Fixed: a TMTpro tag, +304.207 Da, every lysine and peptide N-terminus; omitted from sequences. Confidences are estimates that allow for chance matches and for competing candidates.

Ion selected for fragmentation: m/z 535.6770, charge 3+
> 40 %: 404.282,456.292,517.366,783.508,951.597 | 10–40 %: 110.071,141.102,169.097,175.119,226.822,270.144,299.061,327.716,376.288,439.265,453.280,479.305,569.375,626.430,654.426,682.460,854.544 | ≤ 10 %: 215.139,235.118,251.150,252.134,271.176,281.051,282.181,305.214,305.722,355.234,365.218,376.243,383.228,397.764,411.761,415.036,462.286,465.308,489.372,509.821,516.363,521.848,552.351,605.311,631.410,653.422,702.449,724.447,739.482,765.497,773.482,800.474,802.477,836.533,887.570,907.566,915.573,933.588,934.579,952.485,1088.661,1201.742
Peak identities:
175.12: y1+ +R
456.29: y4+ +PAI
569.38: y5+ +L
682.46: y6+ +L
783.51: y7+ +T
854.54: y8+ +A
951.60: y9+ +P
1088.66: y10+ +H
1201.74: y11+ +L
404.28: b1+ +V
517.37: b2+ +L
654.43: b3+ +H
327.72: b3++
376.24: b4++ +P
411.76: b5++ +A
462.29: b6++ +T
271.18: y2-NH3+
439.27: y4-NH3+
552.35: y5-NH3+
765.50: y7-H2O+
836.53: y8-H2O+
933.59: y9-H2O+
934.58: y9-NH3+
453.28: b6-H2O++
509.82: b7-H2O++
376.29: a1+
489.37: a2+
626.43: a3+
141.10: internal PA-CO
169.10: internal PA
215.14: internal TL
235.12: internal HP
251.15: internal LH
252.13: internal PAT-H2O
270.14: internal PAT
282.18: internal LPA
383.23: internal PATL
110.07: immonium H
305.21: whole tag
ID: VLHPATLLPAIR
How sure: 99%
Modifications: only the fixed ones | Formula: C69[13C]7H130N18[15N]2O17 | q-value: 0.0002 | Taxon: Bdellovibrio bacteriovorus | Measured neutral mass: 1604.009 Da

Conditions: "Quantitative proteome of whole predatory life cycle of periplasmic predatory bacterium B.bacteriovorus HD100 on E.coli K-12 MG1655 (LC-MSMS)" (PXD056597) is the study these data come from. The analysed material came from Bdellovibrio bacteriovorus HD100. Sample conditions: strain: HD100 and K-12 MG1655; material: cell pellet; genotype: wild type; medium: Ca/HEPES buffer. Enzyme used for proteolysis: trypsin. The peptides were measured on Orbitrap Fusion Lumos.